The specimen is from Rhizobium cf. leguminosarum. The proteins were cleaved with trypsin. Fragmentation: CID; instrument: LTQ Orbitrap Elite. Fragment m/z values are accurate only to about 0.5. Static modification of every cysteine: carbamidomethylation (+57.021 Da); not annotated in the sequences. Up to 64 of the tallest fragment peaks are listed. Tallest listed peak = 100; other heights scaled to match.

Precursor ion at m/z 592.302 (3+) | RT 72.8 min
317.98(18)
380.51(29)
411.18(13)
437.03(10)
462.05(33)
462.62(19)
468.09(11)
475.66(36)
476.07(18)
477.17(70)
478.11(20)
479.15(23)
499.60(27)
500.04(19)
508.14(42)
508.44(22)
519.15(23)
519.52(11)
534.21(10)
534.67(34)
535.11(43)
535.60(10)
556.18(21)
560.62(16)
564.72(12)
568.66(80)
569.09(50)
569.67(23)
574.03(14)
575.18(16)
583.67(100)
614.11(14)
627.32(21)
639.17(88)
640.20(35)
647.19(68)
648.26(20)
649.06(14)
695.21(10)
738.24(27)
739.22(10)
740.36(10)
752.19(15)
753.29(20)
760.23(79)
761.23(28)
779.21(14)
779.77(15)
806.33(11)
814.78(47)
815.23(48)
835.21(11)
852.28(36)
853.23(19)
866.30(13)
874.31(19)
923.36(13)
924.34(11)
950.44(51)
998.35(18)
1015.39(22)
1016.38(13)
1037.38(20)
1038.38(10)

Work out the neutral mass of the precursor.
Take the m/z, subtract 1.00728, multiply what remains by 3, and you get 1773.884 Da.

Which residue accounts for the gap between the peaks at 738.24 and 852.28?
A residue mass of 114.04, that of asparagine (N), matches the observed gap of 114.04.

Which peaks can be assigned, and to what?
y5 at 639.17, b10++ at 568.66, b7 at 760.23, b6 at 647.19, b14++ at 815.23, y8++ at 508.14, y7 at 852.28, y5 isotope at 640.20, b8++ at 462.05, b7 isotope at 761.23, y6 at 738.24, b9++ at 519.15, y4 at 479.15, y8 at 1015.39, b9 at 1037.38, b6 isotope at 648.26, y7 isotope at 853.23, y8-NH3 at 998.35, b13++ at 779.77, b8 at 923.36, y8 isotope at 1016.38, y9++ at 564.72, y6 isotope at 739.22, b9 isotope at 1038.38, b4 at 437.03, b5 at 534.21

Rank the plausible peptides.
HGELPIIYNVCNFAK
Probability: 0.99
Other contenders: -

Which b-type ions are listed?
b4, b5, b6, b7, b8, b9, b10, b13 and b14.

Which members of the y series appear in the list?
y4, y5, y6, y7, y8 and y9.

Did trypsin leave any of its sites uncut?
No, none.